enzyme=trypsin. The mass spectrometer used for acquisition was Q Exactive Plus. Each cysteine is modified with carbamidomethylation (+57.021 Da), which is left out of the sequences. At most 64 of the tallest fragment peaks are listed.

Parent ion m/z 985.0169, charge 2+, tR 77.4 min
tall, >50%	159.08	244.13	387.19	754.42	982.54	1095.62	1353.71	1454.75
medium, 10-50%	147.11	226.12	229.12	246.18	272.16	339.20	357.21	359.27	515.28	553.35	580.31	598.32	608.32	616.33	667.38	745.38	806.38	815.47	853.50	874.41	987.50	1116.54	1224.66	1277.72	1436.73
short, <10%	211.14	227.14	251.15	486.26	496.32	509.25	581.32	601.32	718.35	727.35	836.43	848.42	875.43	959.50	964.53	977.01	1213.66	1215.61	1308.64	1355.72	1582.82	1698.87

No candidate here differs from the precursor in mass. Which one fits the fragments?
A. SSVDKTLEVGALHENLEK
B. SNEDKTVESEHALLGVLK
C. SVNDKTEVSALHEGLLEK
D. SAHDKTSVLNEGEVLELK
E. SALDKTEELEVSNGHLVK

Option E, SALDKTEELEVSNGHLVK. Totals of matched b and y ions: 2 for A, 2 for B, 1 for C, 2 for D and 25 for E.

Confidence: 0.99
Marked peaks: y13 = 1454.75, y7 = 754.42, b4 = 387.19, internal DK = 244.13, y12 = 1353.71, y10 = 1095.62, y9 = 982.54, b2 = 159.08, y8 = 853.50, y11 = 1224.66, b6 = 616.33, b3 = 272.16, b5 = 515.28, y5 = 553.35, b7 = 745.38, b8 = 874.41, internal LDK = 357.21, y2 = 246.18, b10 = 1116.54, b11 2+ = 608.32, y3 = 359.27, internal LD = 229.12, b6-H2O = 598.32, y1 = 147.11, y13-H2O = 1436.73, y6 = 667.38, b9 = 987.50, b11 = 1215.61, y14 = 1582.82, b7-H2O = 727.35, y4 = 496.32, a9 = 959.50, y9-H2O = 964.53, internal HL = 251.15